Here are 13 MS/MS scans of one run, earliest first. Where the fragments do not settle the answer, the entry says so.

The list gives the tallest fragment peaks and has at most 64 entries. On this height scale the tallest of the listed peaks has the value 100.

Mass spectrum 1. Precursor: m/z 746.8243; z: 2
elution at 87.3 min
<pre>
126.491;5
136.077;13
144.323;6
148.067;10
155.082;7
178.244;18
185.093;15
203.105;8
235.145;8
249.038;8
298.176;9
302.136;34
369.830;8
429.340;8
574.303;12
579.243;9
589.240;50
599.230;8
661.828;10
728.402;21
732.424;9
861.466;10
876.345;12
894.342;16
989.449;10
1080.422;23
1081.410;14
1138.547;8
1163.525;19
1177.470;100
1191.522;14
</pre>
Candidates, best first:
1) TTLPGEGEEPSAPGE with a sodium ion in place of a proton (+21.982 Da); the site is not settled, 0.40
Measured neutral mass: 1491.634 Da
Fragment assignments: int PG = 155.082, b2-H2O+ = 185.093, b2+ = 203.105, b3-H2O+ = 298.176, y3+ = 302.136, y9-H2O+ = 876.345, y9+ = 894.342, y11+ = 1080.422, a12+ = 1163.525, y12+ = 1177.470, b12+ = 1191.522

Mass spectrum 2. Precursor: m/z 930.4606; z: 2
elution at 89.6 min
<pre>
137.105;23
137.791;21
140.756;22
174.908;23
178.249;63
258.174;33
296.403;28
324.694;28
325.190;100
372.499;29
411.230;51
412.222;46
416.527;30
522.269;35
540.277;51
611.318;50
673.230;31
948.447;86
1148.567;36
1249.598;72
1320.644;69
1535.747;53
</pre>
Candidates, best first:
1) (+26.02)-LGQSQATSLGHDVETYK, 0.90
Mass error: +0.3 ppm; Bonds covered: 7 of 16; Measured neutral mass: 1858.907 Da; Order taken from the database: L1-Q3, S8-L9, G10-E14, T15-K17
Fragment assignments: b3+ = 325.190, y3+ = 411.230, b4+ = 412.222, b5-H2O+ = 522.269, b5+ = 540.277, b6+ = 611.318, y8+ = 948.447, y10+ = 1148.567, y11+ = 1249.598, y14+ = 1535.747

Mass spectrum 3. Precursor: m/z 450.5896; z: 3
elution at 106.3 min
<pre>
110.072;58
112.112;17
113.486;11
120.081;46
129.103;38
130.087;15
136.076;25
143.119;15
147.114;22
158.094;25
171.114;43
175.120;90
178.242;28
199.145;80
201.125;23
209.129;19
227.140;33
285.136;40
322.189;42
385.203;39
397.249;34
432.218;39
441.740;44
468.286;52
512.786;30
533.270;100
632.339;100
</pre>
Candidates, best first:
1) (+26.02)-ISVAALHVTEGAR, 0.90
Mass error: +0.5 ppm; Bonds covered: 9 of 12; Measured neutral mass: 1348.747 Da; Order taken from the database: I1-S2, E10-A12
Fragment assignments: H immonium = 110.072, a1+ = 112.112, int VA-CO = 143.119, y1-NH3+ = 158.094, int VA = 171.114, y1+ = 175.120, a2+ = 199.145, int VT = 201.125, b2-H2O+ = 209.129, b2+ = 227.140, int ALH = 322.189, y7++ = 385.203, b4+ = 397.249, y4+ = 432.218, y8++ = 441.740, b5+ = 468.286, y10++ = 512.786, y5+ = 533.270, y6+ = 632.339

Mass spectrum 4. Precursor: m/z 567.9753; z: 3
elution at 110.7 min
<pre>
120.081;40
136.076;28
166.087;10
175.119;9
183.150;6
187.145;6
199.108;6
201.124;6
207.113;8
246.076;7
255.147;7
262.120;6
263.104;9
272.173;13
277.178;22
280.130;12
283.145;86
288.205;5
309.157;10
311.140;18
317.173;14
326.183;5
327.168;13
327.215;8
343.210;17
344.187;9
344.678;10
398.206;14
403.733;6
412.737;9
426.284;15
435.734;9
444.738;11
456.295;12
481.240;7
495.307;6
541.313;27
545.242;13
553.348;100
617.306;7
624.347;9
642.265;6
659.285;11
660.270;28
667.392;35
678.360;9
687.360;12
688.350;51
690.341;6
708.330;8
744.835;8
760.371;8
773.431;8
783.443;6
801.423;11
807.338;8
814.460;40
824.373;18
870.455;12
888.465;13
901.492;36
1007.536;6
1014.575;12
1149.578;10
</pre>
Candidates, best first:
1) RAVVN(+0.98)M(+15.99)ISFNPIAPR, 0.99
Formula: C75H124N22O21S; Mass error: +0.5 ppm; Bonds covered: 12 of 14; Measured neutral mass: 1700.904 Da; Order taken from the database: R1-V3
Fragment assignments: F immonium = 120.081, y1+ = 175.119, int IS = 201.124, y2-NH3+ = 255.147, int FN = 262.120, y2+ = 272.173, y5++ = 277.178, y3-NH3+ = 326.183, b3+ = 327.215, y3+ = 343.210, b6++ = 344.678, b4+ = 426.284, b8-H2O++ = 435.734, b8++ = 444.738, y4+ = 456.295, b5+ = 541.313, y5+ = 553.348, b6-CH4SO+ = 624.347, y6+ = 667.392, b6+ = 688.350, y7+ = 814.460, b8-H2O+ = 870.455, b8+ = 888.465, y8+ = 901.492, y9+ = 1014.575, b10+ = 1149.578

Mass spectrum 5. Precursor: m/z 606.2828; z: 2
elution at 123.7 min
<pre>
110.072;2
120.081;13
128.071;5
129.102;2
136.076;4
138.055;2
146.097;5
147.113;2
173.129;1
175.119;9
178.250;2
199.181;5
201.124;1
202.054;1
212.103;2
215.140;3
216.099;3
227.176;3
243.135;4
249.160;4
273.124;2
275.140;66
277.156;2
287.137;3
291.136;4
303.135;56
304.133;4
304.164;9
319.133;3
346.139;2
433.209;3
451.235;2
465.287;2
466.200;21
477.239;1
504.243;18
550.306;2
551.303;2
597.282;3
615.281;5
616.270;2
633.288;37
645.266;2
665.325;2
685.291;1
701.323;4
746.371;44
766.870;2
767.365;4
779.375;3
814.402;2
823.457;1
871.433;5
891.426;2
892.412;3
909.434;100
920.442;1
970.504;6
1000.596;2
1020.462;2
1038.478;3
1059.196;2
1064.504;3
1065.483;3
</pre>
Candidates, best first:
1) (+26.02)-FEYIEAEER, 0.85
Mass error: +0.4 ppm; Bonds covered: 8 of 8; Measured neutral mass: 1210.551 Da; Order taken from the database: none
Fragment assignments: F immonium = 120.081, Y immonium = 136.076, a1+ = 146.097, y1+ = 175.119, int IE-CO = 215.140, int IE = 243.135, int YI-CO = 249.160, a2+ = 275.140, int YI = 277.156, y2-NH3+ = 287.137, b2+ = 303.135, y2+ = 304.164, y3+ = 433.209, b3+ = 466.200, int YIEA = 477.239, y4+ = 504.243, p-H2O++ = 597.282, y5-H2O+ = 615.281, y5+ = 633.288, y6+ = 746.371, y7-H2O+ = 891.426, y7-NH3+ = 892.412, y7+ = 909.434, y8-H2O+ = 1020.462, y8+ = 1038.478

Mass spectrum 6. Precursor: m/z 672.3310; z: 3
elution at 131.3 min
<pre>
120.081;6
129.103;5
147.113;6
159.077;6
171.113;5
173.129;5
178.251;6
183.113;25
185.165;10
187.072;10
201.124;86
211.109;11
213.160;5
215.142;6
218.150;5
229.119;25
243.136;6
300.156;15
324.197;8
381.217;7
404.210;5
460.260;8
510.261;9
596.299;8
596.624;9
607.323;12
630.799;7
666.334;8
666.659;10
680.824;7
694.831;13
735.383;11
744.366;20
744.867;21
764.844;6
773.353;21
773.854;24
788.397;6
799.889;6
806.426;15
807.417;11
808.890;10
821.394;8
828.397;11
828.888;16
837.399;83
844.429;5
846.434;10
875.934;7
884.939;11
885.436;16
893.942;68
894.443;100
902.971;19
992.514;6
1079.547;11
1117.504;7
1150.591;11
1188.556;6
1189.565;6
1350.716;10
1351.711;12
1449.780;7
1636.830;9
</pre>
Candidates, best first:
1) EVLGEVSLASSVAQFNQAK plus a calcium ion in place of two protons (+37.947 Da), site not determined, 0.90
Measured neutral mass: 2013.971 Da
Fragment assignments: F immonium = 120.081, y1-H2O+ = 129.103, y1+ = 147.113, int AS = 159.077, int LG = 171.113, int VL-CO = 185.165, a2+ = 201.124, b2-H2O+ = 211.109, int VL = 213.160, y2+ = 218.150, b2+ = 229.119, b3-H2O+ = 324.197, b4-H2O+ = 381.217, y4+ = 460.260, y17+++ = 596.299, y5+ = 607.323, p-H2O+++ = 666.334, p-NH3+++ = 666.659, y6+ = 735.383, y15-H2O++ = 799.889, y7+ = 806.426, y15++ = 808.890, y16-H2O++ = 828.397, y16-NH3++ = 828.888, y16++ = 837.399, y17-H2O++ = 884.939, y17-NH3++ = 885.436, y17++ = 893.942, y17++ iso1 = 894.443, y9+ = 992.514, y10+ = 1079.547, y11+ = 1150.591, y13+ = 1350.716, y13+ iso1 = 1351.711, y14+ = 1449.780

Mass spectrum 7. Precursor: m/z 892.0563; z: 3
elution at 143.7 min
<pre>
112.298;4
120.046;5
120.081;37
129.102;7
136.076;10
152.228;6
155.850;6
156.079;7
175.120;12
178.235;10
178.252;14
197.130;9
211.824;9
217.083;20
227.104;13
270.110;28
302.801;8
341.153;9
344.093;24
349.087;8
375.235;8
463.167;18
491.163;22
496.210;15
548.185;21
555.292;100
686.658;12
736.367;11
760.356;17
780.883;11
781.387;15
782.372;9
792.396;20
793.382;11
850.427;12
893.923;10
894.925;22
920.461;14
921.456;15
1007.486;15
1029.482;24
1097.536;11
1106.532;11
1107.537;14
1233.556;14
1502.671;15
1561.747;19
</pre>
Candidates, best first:
1) C(+39.99)EAFGAPGDPEPEVEWLHDPGPER, 0.40
Measured neutral mass: 2673.147 Da
Fragment assignments: F immonium = 120.081, y1+ = 175.120, int PGD = 270.110, b3+ = 344.093, a4+ = 463.167, b4+ = 491.163, int PGDPE = 496.210, b5+ = 548.185, y5+ = 555.292, y13++ = 780.883, y13++ iso1 = 781.387, y15++ = 893.923, y8+ = 920.461

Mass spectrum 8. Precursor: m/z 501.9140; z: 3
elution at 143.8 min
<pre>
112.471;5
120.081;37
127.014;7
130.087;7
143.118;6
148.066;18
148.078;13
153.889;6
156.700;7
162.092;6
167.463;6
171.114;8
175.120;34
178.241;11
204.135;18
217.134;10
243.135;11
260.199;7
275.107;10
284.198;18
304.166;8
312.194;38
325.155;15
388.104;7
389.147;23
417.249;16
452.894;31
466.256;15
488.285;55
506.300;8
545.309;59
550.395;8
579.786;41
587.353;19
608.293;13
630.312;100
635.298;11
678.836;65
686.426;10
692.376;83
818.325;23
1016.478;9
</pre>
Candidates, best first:
1) FPTGFMDVVAIER with a sodium ion in place of a proton (+21.982 Da) (unlocalised), 0.90
Measured neutral mass: 1502.720 Da
Fragment assignments: F immonium = 120.081, int VA-CO = 143.118, int VA = 171.114, y1+ = 175.120, a2+ = 217.134, int IE = 243.135, int VAI = 284.198, y2+ = 304.166, y3+ = 417.249, y12+++ = 452.894, y4+ = 488.285, y10++ = 579.786, y5+ = 587.353, y11++ = 630.312, y12++ = 678.836, y6+ = 686.426, b7+ = 818.325

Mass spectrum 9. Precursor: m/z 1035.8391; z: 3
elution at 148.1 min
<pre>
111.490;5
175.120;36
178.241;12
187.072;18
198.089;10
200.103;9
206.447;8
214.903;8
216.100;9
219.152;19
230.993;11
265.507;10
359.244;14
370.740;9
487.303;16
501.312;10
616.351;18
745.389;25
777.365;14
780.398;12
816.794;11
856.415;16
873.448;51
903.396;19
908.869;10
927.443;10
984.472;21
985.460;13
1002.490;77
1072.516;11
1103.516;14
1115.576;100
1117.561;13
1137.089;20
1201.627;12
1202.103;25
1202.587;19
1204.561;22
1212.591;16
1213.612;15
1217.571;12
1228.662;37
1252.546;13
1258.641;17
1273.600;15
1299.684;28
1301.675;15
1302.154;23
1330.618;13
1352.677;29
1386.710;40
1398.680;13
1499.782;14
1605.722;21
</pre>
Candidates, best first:
1) GESQTSLEIMREEDISAILEQEEQAIR as its M+1 isotope, 0.99
Formula: C128H214N36O51S; Bonds covered: 16 of 26; Measured neutral mass: 3104.495 Da (M+1 peak); Order taken from the database: G1-E2, S3-T5, S6-L7, I9-D14, A25-I26
Fragment assignments: y1+ = 175.120, b2+ = 187.072, int SQ-H2O = 198.089, int QA = 200.103, int SQ = 216.100, y3+ = 359.244, y4+ = 487.303, y5+ = 616.351, y6+ = 745.389, y7-NH3+ = 856.415, y7+ = 873.448, b9-H2O+ = 927.443, y8-H2O+ = 984.472, y8-NH3+ = 985.460, y8+ = 1002.490, y9+ = 1115.576, y19++ = 1137.089, y20++ = 1201.627, y10+ = 1228.662, y11+ = 1299.684, y22++ = 1301.675, y12+ = 1386.710, y13+ = 1499.782, b14+ = 1605.722

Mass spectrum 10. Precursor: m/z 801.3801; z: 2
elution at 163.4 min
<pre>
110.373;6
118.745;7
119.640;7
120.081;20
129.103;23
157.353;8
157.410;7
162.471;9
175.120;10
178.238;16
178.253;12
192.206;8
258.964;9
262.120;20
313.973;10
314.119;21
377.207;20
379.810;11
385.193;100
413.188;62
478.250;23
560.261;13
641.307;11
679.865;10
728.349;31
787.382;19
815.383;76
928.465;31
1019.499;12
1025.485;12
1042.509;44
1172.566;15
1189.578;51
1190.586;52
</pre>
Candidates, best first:
1) C(+39.99)LGVFNLSSYTTEK, 0.70
Measured neutral mass: 1600.746 Da
Fragment assignments: F immonium = 120.081, y1-H2O+ = 129.103, int FN = 262.120, b3+ = 314.119, y3+ = 377.207, a4+ = 385.193, b4+ = 413.188, y4+ = 478.250, b5+ = 560.261, y5+ = 641.307, y6+ = 728.349, b7+ = 787.382, y7+ = 815.383, y8+ = 928.465, y9-NH3+ = 1025.485, y9+ = 1042.509, y10-NH3+ = 1172.566, y10+ = 1189.578, y10+ iso1 = 1190.586

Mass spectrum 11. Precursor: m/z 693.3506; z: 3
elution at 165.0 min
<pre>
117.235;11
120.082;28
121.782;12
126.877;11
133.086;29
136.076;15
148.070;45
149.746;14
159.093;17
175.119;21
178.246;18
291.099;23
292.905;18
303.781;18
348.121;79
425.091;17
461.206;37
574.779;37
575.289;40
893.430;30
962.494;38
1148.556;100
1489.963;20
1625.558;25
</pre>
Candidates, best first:
1) (+27.99)-FDGLVLSGLPSASSELSQSR, 0.40
Measured neutral mass: 2077.030 Da
Fragment assignments: F immonium = 120.082, y1+ = 175.119, b2+ = 291.099, b3+ = 348.121, b4+ = 461.206, y11++ = 574.779, y8+ = 893.430, y11+ = 1148.556

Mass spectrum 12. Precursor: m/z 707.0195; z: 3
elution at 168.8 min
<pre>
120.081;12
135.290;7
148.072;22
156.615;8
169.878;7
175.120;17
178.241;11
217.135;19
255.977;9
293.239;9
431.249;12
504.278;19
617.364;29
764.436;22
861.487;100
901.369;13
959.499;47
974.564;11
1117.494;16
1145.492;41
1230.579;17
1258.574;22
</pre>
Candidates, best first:
1) NSSIDQFSPFLPFLLSER and a sodium ion in place of a proton (+21.982 Da), position not fixed by the fragments, 0.40
Measured neutral mass: 2118.037 Da
Fragment assignments: F immonium = 120.081, y1+ = 175.120, y7++ = 431.249, y4+ = 504.278, y5+ = 617.364, y6+ = 764.436, y7+ = 861.487, b8+ = 901.369, y16++ = 959.499, y8+ = 974.564, a10+ = 1117.494, b10+ = 1145.492, a11+ = 1230.579, b11+ = 1258.574

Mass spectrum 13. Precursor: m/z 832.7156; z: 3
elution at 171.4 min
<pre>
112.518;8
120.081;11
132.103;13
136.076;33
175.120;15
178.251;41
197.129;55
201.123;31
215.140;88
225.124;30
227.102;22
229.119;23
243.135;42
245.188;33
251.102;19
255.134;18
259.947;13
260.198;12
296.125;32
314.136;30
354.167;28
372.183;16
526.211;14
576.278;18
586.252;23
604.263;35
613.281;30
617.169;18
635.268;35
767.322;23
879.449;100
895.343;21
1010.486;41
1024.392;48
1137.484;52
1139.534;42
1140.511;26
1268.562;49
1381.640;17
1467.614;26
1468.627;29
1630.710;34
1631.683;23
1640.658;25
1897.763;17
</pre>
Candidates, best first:
1) EIESYYTTQIEEMPESIADLI and a sodium ion in place of a proton (+21.982 Da), position not fixed by the fragments, 0.40
Measured neutral mass: 2495.125 Da
Fragment assignments: y1+ = 132.103, Y immonium = 136.076, int SI = 201.123, a2+ = 215.140, b2-H2O+ = 225.124, int DL = 229.119, b2+ = 243.135, y2+ = 245.188, int SY = 251.102, b3-H2O+ = 354.167, b3+ = 372.183, b5-H2O+ = 604.263, int PE(+21.98)SIAD = 635.268, b6-H2O+ = 767.322, y8+ = 879.449, y9+ = 1010.486, y10+ = 1139.534, y11+ = 1268.562, y12+ = 1381.640

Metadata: organism=Caenorhabditis elegans. Sample details: material: whole body; genotype: wild type; treatment: Pseudomonas lurida MYb11; time: 12 h post L4 (young adult); medium: peptone-free medium plates. Protein digestion was performed with trypsin. Which instrument and fragmentation? Orbitrap Fusion Lumos and HCD.